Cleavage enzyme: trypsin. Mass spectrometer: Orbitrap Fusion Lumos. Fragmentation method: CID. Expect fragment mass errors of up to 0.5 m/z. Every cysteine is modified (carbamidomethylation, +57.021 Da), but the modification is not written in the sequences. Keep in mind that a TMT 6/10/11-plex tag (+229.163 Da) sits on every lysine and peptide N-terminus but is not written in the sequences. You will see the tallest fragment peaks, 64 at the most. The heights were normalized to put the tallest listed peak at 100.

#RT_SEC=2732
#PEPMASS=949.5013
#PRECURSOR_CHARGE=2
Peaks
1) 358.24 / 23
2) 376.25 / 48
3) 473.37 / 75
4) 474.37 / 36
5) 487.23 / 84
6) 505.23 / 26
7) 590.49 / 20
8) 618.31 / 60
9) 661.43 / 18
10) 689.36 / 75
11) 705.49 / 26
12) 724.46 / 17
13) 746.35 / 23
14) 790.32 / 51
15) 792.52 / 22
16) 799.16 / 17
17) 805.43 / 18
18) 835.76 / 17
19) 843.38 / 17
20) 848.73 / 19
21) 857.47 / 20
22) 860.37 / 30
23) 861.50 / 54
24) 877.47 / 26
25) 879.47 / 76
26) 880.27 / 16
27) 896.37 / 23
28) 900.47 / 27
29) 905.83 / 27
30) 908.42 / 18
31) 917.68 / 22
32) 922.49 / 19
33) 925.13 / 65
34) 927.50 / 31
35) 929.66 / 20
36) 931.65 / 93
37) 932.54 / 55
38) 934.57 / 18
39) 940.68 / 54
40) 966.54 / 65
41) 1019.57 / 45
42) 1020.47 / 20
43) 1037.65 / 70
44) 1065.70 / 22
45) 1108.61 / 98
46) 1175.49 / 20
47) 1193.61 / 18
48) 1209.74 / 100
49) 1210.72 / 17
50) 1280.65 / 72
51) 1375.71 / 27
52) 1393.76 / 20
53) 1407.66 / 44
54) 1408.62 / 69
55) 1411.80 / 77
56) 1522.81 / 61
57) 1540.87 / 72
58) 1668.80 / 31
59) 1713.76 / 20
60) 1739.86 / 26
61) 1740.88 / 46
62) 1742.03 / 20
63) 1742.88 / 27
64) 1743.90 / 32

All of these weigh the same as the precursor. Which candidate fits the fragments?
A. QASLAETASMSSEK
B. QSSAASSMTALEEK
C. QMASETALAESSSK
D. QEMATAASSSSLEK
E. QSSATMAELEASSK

QEMATAASSSSLEK (D). In terms of matched b and y ions, the counts are 6 for A, 7 for B, 6 for C, 23 for D and 5 for E.

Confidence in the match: secure, 99%
Annotation: 1209.74: y10, 1108.61: y9, 487.23: b2, 1411.80: y12, 879.47: y6, 689.36: b4, 1540.87: y13, 1280.65: y11 or b11, 1037.65: y8, 966.54: y7, 1522.81: b13, 618.31: y3 or b3, 861.50: b6, 940.68: prec-H2O^2+, 790.32: b5, 376.25: y1, 1019.57: b8, 1375.71: b12-H2O, 705.49: y4, 505.23: y2, 358.24: b1, 792.52: y5, 1175.49: b10-H2O, 1393.76: b12, 1020.47: b8 isotope, 590.49: a3, 661.43: a4, 1193.61: b10, 843.38: b6-H2O, 1210.72: y10 isotope, 880.27: y6 isotope